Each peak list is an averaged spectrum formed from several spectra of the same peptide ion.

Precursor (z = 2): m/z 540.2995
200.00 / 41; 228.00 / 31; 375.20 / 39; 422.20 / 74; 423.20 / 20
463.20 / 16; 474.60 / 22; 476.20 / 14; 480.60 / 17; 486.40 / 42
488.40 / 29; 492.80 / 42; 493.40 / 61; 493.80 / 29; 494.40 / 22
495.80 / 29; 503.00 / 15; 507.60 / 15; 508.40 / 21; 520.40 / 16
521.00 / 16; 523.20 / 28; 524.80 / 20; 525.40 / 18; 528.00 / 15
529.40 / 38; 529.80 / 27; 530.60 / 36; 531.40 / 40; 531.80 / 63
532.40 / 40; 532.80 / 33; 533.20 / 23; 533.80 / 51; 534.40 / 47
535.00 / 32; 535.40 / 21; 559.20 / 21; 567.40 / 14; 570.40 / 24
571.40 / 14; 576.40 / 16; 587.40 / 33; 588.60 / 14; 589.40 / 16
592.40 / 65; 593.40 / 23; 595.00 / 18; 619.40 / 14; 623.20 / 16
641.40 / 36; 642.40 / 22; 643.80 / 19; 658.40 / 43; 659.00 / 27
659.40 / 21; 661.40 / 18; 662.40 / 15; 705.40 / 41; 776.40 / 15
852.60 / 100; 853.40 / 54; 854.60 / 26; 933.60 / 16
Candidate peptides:
- NIFLVAM(ox)QK (prob. 99%)
Elemental formula: C49H82N12O13S | Calculated mass: 1078.5845 Da | Intensity explained: 40% | Order not shown by the fragments: N1-I2, M7-Q8
What each peak is: 200.00 is a2; 228.00 is b2; 375.20 is b3; 422.20 is y3; 423.20 is y3 M+1; 476.20 is y4-NH3; 488.40 is b4; 493.40 is y4; 531.40 is parent-H2O 2+; 570.40 is b5-NH3; 587.40 is b5; 588.60 is b5 M+1; 592.40 is y5; 593.40 is y5 M+1; 658.40 is b6; 705.40 is y6; 852.60 is y7; 853.40 is y7 M+1; 933.60 is b8

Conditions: Sample: Danio rerio. Precursors were fragmented using CID. Expect fragment mass errors of up to 0.5 m/z.